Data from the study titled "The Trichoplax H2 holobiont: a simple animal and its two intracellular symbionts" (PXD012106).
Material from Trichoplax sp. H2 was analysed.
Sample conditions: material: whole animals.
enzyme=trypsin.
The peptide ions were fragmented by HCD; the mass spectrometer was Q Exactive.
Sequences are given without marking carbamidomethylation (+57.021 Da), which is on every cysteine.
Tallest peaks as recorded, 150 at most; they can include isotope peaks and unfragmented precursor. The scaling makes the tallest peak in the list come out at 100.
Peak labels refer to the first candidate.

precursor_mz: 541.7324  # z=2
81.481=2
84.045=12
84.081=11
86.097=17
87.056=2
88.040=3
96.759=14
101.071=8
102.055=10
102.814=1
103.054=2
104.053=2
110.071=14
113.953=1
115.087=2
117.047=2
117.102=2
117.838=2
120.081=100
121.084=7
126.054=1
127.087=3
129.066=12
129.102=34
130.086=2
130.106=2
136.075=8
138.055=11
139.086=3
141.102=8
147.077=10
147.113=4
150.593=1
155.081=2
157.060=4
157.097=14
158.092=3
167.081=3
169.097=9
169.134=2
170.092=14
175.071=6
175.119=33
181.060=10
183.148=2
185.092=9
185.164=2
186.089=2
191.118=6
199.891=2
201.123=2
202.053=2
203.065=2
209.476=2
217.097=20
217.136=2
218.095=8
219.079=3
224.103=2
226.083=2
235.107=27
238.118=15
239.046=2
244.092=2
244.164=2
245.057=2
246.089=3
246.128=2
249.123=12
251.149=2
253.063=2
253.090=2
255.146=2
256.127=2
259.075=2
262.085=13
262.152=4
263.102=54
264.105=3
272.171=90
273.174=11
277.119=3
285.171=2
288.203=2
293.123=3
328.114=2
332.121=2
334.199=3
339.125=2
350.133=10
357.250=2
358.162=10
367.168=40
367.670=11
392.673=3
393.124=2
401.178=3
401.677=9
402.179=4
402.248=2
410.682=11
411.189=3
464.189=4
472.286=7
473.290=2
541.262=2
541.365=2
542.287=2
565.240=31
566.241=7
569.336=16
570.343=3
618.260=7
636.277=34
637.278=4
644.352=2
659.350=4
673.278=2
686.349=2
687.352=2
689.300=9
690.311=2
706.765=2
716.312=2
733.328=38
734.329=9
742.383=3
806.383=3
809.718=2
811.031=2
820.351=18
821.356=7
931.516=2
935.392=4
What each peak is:
175.119 → y1 +R
464.189 → y3 +CE
565.240 → y4 +T
636.277 → y5 +A
733.328 → y6 +P
367.168 → y6^2+
820.351 → y7 +S
410.682 → y7^2+
935.392 → y8 +D
263.102 → b2 +FD
350.133 → b3 +S
158.092 → y1-NH3
618.260 → y5-H2O
716.312 → y6-NH3
358.162 → y6-H2O^2+
401.677 → y7-H2O^2+
332.121 → b3-H2O
235.107 → a2
141.102 → int. PA-CO
157.097 → int. SP-CO
167.081 → int. SP-H2O
169.097 → int. PA
175.071 → int. DS-CO
185.092 → int. SP
203.065 → int. DS
238.118 → int. SPA-H2O
256.127 → int. SPA
262.085 → int. TC
84.045 → E-H2O immonium
88.040 → D immonium
102.055 → E immonium
120.081 → F immonium
121.084 → F immonium isotope
264.105 → b2 isotope
367.670 → y6^2+ isotope
402.179 → y7-H2O^2+ isotope
566.241 → y4 isotope
637.278 → y5 isotope
734.329 → y6 isotope
821.356 → y7 isotope
Leading candidate: FDSPATCER
ID confidence: 0.99
Not ruled out: -
Calculated mass: 1081.4499 Da
Error: +0.4 ppm
Intensity explained: 54%
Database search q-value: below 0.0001
Protein: xanthine dehydrogenase (TRIADDRAFT_26606, B3S0Q9)
Neutral mass: 1081.450 Da